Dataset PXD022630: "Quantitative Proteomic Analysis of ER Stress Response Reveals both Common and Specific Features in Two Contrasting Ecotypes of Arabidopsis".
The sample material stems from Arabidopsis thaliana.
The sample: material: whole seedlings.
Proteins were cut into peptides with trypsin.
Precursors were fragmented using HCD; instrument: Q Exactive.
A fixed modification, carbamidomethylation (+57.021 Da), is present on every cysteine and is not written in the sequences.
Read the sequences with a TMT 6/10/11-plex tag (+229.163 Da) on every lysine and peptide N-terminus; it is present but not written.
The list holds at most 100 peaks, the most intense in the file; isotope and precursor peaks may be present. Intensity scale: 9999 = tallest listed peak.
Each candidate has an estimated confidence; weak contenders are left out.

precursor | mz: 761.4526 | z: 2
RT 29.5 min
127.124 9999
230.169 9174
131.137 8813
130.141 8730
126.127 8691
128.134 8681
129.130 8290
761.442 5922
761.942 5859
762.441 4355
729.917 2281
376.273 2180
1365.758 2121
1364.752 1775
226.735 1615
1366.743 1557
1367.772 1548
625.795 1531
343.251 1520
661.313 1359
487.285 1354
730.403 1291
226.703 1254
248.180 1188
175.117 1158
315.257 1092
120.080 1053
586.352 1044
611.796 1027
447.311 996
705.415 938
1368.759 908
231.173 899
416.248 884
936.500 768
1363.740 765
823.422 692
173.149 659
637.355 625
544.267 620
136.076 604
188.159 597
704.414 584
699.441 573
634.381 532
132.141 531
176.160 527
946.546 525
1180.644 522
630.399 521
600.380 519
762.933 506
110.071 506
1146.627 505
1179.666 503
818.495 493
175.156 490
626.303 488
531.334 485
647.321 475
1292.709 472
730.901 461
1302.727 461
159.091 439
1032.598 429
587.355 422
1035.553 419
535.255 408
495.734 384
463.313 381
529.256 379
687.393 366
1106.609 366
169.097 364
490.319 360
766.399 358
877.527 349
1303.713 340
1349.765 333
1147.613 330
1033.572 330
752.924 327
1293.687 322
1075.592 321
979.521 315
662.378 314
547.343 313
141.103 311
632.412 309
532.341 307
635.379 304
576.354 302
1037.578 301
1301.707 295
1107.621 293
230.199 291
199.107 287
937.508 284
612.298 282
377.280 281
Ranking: {"LFGSAIQEAK": "near certain"}
Precursor mass error: -4.1 ppm
Share of listed intensity explained: 56%
Bond coverage: 9 of 9
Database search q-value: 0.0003
Stretches of unproven order: none
Matched peaks: 127.12 -> reporter ion, 230.17 -> cleaved tag, 131.14 -> reporter ion, 130.14 -> reporter ion, 126.13 -> reporter ion, 128.13 -> reporter ion, 129.13 -> reporter ion, 376.27 -> y1, 343.25 -> b1, 315.26 -> a1, 120.08 -> imm. F, 447.31 -> y2, 705.42 -> b5, 231.17 -> cleaved tag M+1, 704.41 -> y4, 634.38 -> b4, 132.14 -> reporter ion M+1, 946.55 -> b7, 1146.63 -> b9, 1179.67 -> y9, 818.50 -> b6, 1032.60 -> y8, 687.39 -> b5-H2O, 490.32 -> b2, 1147.61 -> b9 M+1, 752.92 -> precursor-NH3 2+, 1075.59 -> b8, 547.34 -> b3, 635.38 -> b4 M+1, 576.35 -> y3, 377.28 -> y1 M+1
Likely co-fragmented peptide: WAVLGECTK (2+), giving 487.29 -> b2, 586.35 -> b3, 637.36 -> y3, 699.44 -> b4, 766.40 -> y4, 823.42 -> y5, 936.50 -> y6, 1106.61 -> y8